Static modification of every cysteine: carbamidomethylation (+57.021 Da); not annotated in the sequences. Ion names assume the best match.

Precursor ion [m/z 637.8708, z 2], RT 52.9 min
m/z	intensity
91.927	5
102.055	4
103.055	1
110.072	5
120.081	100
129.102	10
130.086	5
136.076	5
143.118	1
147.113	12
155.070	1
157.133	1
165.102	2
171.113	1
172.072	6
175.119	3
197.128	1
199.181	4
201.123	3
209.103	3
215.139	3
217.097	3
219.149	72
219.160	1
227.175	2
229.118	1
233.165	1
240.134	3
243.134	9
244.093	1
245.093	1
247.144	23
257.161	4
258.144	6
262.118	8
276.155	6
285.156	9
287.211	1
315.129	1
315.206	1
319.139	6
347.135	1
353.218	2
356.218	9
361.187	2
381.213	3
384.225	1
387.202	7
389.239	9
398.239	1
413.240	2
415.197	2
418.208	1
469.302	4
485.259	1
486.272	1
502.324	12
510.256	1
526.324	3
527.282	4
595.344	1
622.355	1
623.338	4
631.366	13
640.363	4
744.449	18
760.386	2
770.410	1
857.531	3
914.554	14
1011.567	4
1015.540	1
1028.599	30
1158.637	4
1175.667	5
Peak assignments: 147.11 y1, 276.16 y2, 389.24 y3, 502.32 y4, 631.37 y5, 744.45 y6, 857.53 y7, 914.55 y8, 1028.60 y9, 1175.67 y10, 247.14 b2, 361.19 b3, 418.21 b4, 129.10 y1-18, 130.09 y1-17, 258.14 y2-18, 1011.57 y9-17, 1158.64 y10-17, 219.15 a2, 143.12 int. GL-28, 171.11 int. GL, 172.07 int. NG, 199.18 int. LL-28, 215.14 int. LE-28, 227.18 int. LL, 243.13 int. LE, 262.12 int. FN, 285.16 int. NGL, 319.14 int. FNG, 356.22 int. LLE, 398.24 int. NGLL, 413.24 int. GLLE, 469.30 int. LLEL, 485.26 int. ELLE, 102.06 imm E, 120.08 imm F
Best hit: VFNGLLELLEK 99%
Chemical formula: C60H99N13O17
Bond coverage: 10 of 10
From protein: Uncharacterized protein (Cthe_1837, A3DGH9)
Organism: Acetivibrio thermocellus
Observed mass: 1273.727 Da

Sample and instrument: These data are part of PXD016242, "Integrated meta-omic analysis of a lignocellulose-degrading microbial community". Digestion of the proteins employed trypsin. How were the spectra acquired? On Q Exactive, using HCD.